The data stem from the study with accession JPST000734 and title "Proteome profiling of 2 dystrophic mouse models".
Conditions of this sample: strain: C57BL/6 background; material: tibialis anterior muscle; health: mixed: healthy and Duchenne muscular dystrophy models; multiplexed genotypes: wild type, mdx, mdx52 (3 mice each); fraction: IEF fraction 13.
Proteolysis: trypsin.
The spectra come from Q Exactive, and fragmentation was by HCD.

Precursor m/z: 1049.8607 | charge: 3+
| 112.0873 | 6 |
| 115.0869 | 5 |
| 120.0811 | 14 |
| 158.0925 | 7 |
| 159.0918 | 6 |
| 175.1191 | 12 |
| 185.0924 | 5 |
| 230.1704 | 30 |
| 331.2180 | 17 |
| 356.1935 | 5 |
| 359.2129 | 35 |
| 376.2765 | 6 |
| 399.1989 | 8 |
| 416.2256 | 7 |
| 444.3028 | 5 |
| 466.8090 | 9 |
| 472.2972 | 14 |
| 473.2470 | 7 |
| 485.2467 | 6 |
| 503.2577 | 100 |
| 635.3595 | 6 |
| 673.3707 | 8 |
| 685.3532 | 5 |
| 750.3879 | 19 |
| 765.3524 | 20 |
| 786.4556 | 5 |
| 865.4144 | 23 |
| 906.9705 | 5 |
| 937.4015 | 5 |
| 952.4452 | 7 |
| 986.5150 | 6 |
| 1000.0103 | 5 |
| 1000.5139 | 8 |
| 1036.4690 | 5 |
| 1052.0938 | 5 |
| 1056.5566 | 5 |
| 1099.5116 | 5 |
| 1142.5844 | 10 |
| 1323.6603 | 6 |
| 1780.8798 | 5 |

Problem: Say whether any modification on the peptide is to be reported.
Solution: Yes. The peptide carries the following: a TMT 6/10/11-plex tag on the N-terminus.

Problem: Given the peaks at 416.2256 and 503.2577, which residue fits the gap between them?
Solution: The difference is 87.0321, which corresponds to serine (S), residue mass 87.0320.

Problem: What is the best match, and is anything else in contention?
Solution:
1) [TMT6plex]-EIYDDSFIRPVTFWIVGDFDSPSGR (0.99)

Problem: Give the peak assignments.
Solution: y1 = 175.12; y4 = 416.23; y5 = 503.26; y7 = 765.35; y9 = 937.40; y10 = 1036.47; b1 = 359.21; b2 = 472.30; b3 = 635.36; b4 = 750.39; b5 = 865.41; b6 = 952.45; b7 = 1099.51; b13^2 = 906.97; b14^2 = 1000.01; b15^2 = 1056.56; y1-17 = 158.09; y4-17 = 399.20; y5-18 = 485.25; a1 = 331.22; a2 = 444.30; int(SP) = 185.09; Imm-R-17 = 112.09; Imm-F = 120.08; Imm-W = 159.09; intact tag = 230.17; b14^2 iso1 = 1000.51

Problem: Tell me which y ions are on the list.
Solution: y1, y4, y5, y7, y9 and y10.

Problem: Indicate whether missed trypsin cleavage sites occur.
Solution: Count: 0.